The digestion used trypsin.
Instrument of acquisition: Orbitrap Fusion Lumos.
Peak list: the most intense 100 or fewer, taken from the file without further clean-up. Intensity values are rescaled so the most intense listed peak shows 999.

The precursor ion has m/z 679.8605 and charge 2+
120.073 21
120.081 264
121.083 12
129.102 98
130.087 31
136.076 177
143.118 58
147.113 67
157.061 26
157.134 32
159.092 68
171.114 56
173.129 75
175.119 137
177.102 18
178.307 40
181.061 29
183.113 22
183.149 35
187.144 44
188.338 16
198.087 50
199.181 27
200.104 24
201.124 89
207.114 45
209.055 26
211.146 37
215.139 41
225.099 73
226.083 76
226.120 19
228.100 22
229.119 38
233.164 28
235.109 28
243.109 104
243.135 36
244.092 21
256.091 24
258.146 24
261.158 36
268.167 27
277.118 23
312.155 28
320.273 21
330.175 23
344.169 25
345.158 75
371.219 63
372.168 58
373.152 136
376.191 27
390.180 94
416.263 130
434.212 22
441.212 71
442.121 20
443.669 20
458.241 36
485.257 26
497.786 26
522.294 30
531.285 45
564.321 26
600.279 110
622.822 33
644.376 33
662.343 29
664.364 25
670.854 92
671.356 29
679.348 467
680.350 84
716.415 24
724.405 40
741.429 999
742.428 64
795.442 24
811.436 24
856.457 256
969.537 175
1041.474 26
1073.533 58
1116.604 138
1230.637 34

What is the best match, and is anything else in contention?
QNFLDPLDQLR (very strong, 99%)

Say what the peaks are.
175.119 [y1 +R], 416.263 [y3 +QL], 531.285 [y4 +D], 644.376 [y5 +L], 741.429 [y6 +P], 371.219 [y6 2+], 856.457 [y7 +D], 969.537 [y8 +L], 1116.604 [y9 +F], 1230.637 [y10 +N], 243.109 [b2 +QN], 390.180 [b3 +F], 724.405 [y6-NH3], 225.099 [b2-H2O], 226.083 [b2-NH3], 372.168 [b3-H2O], 373.152 [b3-NH3], 485.257 [b4-H2O], 600.279 [b5-H2O], 670.854 [precursor-H2O 2+], 183.149 [internal-PL-CO], 201.124 [internal-LD-CO], 211.146 [internal-PL], 229.119 [internal-LD], 244.092 [internal-DQ], 120.081 [immonium F], 121.083 [immonium F isotope], 671.356 [precursor-H2O 2+ isotope], 742.428 [y6 isotope]